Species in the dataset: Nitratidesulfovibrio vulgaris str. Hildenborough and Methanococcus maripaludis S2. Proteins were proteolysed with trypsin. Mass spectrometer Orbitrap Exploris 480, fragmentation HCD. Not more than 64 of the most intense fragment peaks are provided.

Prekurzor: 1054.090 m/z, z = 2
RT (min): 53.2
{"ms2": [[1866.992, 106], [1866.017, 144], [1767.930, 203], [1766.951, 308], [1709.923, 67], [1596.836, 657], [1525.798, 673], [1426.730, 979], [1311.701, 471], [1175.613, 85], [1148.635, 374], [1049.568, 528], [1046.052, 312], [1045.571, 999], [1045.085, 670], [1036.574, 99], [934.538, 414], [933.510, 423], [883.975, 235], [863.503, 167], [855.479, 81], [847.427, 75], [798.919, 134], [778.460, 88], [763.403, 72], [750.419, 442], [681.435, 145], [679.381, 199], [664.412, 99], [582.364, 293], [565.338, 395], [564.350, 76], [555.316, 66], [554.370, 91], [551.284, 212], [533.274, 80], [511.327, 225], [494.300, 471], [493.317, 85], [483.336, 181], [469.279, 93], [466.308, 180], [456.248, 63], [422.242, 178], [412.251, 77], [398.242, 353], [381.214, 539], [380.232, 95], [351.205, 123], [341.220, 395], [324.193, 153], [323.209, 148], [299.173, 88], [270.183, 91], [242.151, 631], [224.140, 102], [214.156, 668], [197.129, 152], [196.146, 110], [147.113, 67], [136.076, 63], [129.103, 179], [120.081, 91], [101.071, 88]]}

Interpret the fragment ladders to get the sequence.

Precursor neutral mass is 2106.165 Da (m/z 1054.090, charge state 2+).

From a start of water plus a proton (19.018), the y ions read from the C-terminal end:
y1 147.113: +128.095 = K
y3 351.205: +204.092 = a gap (could be F + G, in either order)
y4 422.242: +71.037 = A
y5 551.284: +129.042 = E
y6 679.381: +128.097 = K
y7 750.419: +71.038 = A
y8 863.503: +113.084 = L/I
y9 934.538: +71.035 = A
y10 1049.568: +115.030 = D
y11 1148.635: +99.067 = V
y12 1311.701: +163.066 = Y
y13 1426.730: +115.029 = D
y14 1525.798: +99.068 = V
y15 1596.836: +71.038 = A
y16 1709.923: +113.087 = L/I
y17 1766.951: +57.028 = G
y18 1866.017: +99.066 = V
Last y -> MH+ (whole peptide): 241.16 = a gap (could be L/I + Q, in either order)

Starting from a proton (1.007), the b series reads from the N-terminus:
b2 242.151: +241.144 = a gap (could be L/I + Q, in either order)
b3 341.220: +99.069 = V
b4 398.242: +57.022 = G
b5 511.327: +113.085 = L/I
b6 582.364: +71.037 = A
b7 681.435: +99.071 = V

Partial sequence: (241.144 Da)VGLAVDYVDALAKEA(204.092 Da)K. L is written for L/I.

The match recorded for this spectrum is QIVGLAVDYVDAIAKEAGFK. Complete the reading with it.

241.144: QI, 241.143 by calculation
204.092: GF, 204.090 by calculation
The peptide's calculated mass is 2106.136 Da.

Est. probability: 0.90
Peaks accounted for: 147.113 is y1, 351.205 is y3, 422.242 is y4, 551.284 is y5, 679.381 is y6, 750.419 is y7, 863.503 is y8, 934.538 is y9, 1049.568 is y10, 1148.635 is y11, 1311.701 is y12, 1426.730 is y13, 1525.798 is y14, 763.403 is y14 2+, 1596.836 is y15, 798.919 is y15 2+, 1709.923 is y16, 1766.951 is y17, 883.975 is y17 2+, 1866.017 is y18, 933.510 is y18 2+, 242.151 is b2, 341.220 is b3, 398.242 is b4, 511.327 is b5, 582.364 is b6, 681.435 is b7, 129.103 is y1-H2O, 533.274 is y5-H2O, 224.140 is b2-H2O, 323.209 is b3-H2O, 324.193 is b3-NH3, 380.232 is b4-H2O, 381.214 is b4-NH3, 493.317 is b5-H2O, 494.300 is b5-NH3, 564.350 is b6-H2O, 565.338 is b6-NH3, 664.412 is b7-NH3, 101.071 is a1, 214.156 is a2, 554.370 is a6, 1045.085 is parent-H2O 2+, 1045.571 is parent-NH3 2+, 270.183 is int. IVG, 120.081 is immonium F, 136.076 is immonium Y